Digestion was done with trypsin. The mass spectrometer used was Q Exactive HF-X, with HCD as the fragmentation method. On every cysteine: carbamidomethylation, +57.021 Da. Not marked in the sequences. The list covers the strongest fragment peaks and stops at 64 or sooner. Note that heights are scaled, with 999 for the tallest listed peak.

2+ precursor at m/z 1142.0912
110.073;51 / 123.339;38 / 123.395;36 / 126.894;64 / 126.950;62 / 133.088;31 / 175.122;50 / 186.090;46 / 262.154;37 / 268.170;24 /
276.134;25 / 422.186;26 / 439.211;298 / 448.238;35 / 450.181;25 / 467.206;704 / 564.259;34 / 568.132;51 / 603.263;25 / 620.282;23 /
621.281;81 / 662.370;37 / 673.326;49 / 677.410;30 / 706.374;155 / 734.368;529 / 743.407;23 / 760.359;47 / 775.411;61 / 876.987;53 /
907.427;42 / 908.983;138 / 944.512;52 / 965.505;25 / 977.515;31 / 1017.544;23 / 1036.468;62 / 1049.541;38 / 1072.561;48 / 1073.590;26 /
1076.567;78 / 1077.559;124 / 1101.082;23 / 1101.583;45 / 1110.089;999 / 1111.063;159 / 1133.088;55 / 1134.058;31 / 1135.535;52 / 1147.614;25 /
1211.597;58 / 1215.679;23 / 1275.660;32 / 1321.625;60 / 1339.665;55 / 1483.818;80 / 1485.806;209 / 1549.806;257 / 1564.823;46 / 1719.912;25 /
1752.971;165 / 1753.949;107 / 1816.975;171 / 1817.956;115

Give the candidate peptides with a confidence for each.
ANSGHPGLPLGAAPM(ox)AYTLWSR [99%]

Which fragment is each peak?
- imm(H), 110.07
- y1, 175.12
- b2, 186.09
- y2, 262.15
- PGL internal, 268.17
- a5, 439.21
- y3, 448.24
- b5-17, 450.18
- b5, 467.21
- b6, 564.26
- b7-18, 603.26
- b7, 621.28
- y5, 662.37
- a8, 706.37
- b8, 734.37
- y14-64^2, 743.41
- y14^2, 775.41
- y17-64^2, 876.99
- y17^2, 908.98
- b10, 944.51
- y18^2, 977.52
- y20-64^2, 1017.54
- y20^2, 1049.54
- b12, 1072.56
- y9-64, 1076.57
- precursor-64^2, 1110.09
- precursor-18^2, 1133.09
- y10, 1211.60
- y12-64, 1275.66
- y12, 1339.67
- y14-64, 1485.81
- y14, 1549.81
- y16, 1719.91
- y17-64, 1752.97
- y17, 1816.98

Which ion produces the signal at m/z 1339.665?
m/z 1339.665 is assigned as y12, that is, the last 12 residues (GAAPMAYTLWSR), charge 1+.